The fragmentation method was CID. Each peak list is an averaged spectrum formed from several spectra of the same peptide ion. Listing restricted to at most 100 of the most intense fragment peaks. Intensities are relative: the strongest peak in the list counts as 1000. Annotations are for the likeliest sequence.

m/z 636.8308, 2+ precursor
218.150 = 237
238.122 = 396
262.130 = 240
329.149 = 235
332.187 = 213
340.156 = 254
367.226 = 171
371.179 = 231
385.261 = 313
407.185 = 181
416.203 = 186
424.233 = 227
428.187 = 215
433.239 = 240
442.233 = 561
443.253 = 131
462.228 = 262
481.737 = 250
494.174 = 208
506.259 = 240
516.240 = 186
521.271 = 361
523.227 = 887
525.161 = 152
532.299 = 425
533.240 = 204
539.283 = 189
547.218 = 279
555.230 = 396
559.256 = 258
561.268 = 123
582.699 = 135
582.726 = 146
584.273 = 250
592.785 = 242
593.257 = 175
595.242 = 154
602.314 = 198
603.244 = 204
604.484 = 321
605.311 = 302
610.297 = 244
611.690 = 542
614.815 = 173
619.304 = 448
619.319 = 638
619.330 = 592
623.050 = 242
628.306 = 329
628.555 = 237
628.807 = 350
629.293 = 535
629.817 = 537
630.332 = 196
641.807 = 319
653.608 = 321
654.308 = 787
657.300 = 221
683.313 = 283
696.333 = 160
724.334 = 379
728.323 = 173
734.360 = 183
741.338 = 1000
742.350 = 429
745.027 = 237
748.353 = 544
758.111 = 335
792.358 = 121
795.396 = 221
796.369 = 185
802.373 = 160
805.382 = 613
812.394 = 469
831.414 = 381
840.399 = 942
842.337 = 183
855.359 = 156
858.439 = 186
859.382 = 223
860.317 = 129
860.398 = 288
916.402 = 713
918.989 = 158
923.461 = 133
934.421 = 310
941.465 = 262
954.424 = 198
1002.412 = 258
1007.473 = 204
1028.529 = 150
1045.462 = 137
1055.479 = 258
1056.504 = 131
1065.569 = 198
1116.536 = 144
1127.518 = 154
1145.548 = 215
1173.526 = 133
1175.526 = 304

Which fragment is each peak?
218.150: y2 +AK
332.187: y3 +N
433.239: y4 +T
532.299: y5 +V
619.330: y6 +S
734.360: y7 +D
831.414: y8 +P
416.203: y8++
1116.536: y11 +GDL
329.149: b3 +RGD
442.233: b4 +L
539.283: b5 +P
654.308: b6 +D
741.338: b7 +S
371.179: b7++
840.399: b8 +V
941.465: b9 +T
1055.479: b10 +N
602.314: y6-NH3
407.185: y8-H2O++
424.233: b4-H2O
521.271: b5-H2O
724.334: b7-NH3
923.461: b9-H2O
462.228: b9-H2O++
628.306: precursor-NH3++
628.807: precursor-NH3++ M+1
742.350: b7 M+1

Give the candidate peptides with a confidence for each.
{"RGDLPDSVTNAK": "very strong, 99%"}

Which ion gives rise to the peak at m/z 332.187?
The ion at m/z 332.187 is y3, corresponding to the last 3 residues (NAK), charge 1+.

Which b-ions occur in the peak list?
b3, b4, b5, b6, b7, b8, b9 and b10.

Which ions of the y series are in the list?
y2, y3, y4, y5, y6, y7, y8 and y11.

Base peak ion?
Identity of m/z 741.338: b7 - the first 7 residues (RGDLPDS), charge 1+.